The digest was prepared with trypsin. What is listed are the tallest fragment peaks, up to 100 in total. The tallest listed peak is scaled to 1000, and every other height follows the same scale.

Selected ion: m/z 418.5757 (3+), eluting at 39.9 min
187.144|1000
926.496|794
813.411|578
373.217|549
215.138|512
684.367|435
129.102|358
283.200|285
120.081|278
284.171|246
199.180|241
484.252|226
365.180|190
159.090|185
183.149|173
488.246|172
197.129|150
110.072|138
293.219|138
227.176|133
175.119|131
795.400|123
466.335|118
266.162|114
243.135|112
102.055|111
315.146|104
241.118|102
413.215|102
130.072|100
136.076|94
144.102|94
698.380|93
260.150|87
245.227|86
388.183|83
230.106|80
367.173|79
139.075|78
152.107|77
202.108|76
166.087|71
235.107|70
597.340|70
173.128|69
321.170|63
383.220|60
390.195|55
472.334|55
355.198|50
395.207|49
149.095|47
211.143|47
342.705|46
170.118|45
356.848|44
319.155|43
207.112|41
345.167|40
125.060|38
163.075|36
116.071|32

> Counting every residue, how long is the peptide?
The peptide is 11 residues long.

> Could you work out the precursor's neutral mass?
Using (m/z − 1.00728) × 3, the mass is 1252.705 Da.

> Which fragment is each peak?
{"284.171": "y(2)", "413.215": "y(3)", "207.112": "y(3)^2", "484.252": "y(4)", "597.340": "y(5)", "684.367": "y(6)", "813.411": "y(7)", "926.496": "y(8)", "215.138": "b(2)", "129.102": "y(1)-H2O", "266.162": "y(2)-H2O", "395.207": "y(3)-H2O", "795.400": "y(7)-H2O", "197.129": "b(2)-H2O", "187.144": "a(2)", "199.180": "internal IL-CO", "227.176": "internal IL", "243.135": "internal LE", "102.055": "Imm-E", "110.072": "Imm-H"}

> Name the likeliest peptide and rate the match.
ITILESLAEHK (secure, 99%)